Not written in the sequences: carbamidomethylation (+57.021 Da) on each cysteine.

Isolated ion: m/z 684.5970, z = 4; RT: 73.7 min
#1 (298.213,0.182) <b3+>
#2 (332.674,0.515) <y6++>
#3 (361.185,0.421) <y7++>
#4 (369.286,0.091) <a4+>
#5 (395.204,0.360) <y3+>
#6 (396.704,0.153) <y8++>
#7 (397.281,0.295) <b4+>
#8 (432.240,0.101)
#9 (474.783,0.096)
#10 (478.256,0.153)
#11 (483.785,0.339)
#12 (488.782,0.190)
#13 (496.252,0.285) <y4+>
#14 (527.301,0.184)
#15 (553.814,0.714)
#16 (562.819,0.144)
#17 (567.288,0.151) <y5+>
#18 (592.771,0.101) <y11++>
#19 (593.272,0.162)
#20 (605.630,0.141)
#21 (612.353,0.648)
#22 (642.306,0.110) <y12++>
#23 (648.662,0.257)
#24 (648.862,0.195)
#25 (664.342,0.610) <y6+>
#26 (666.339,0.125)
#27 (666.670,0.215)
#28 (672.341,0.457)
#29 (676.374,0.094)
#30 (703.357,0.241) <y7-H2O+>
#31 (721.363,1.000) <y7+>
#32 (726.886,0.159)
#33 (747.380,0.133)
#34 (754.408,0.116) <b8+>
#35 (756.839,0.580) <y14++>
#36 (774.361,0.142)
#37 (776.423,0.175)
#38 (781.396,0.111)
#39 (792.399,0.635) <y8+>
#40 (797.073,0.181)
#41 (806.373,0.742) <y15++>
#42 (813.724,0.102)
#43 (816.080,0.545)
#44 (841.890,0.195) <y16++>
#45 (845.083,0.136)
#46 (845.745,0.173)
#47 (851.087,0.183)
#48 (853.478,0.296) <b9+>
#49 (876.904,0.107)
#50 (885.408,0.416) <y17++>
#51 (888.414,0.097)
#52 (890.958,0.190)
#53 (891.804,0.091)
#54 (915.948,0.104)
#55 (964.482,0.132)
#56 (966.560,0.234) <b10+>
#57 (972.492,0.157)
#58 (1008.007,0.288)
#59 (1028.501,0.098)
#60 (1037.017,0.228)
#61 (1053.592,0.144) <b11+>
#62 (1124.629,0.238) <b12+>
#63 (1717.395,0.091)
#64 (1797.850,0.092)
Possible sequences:
#1 AIIVGDGQVLSAVNDVNDYAGPATGYR, high
Formula: C119H187N33O41
Precursor mass error: +1.0 ppm
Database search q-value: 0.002
Specificity: one end was not made by the enzyme
Order not shown by the fragments: A1-I3, G5-Q8, N14-D15, N17-Y19, G25-R27

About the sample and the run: Organism: Salmonella enterica subsp. enterica serovar Typhimurium str. LT2. Sample conditions: strain: LT2; treatment: DSSO cross-linker. Proteolysis: trypsin. Spectra were recorded on Orbitrap Fusion Lumos using CID fragmentation.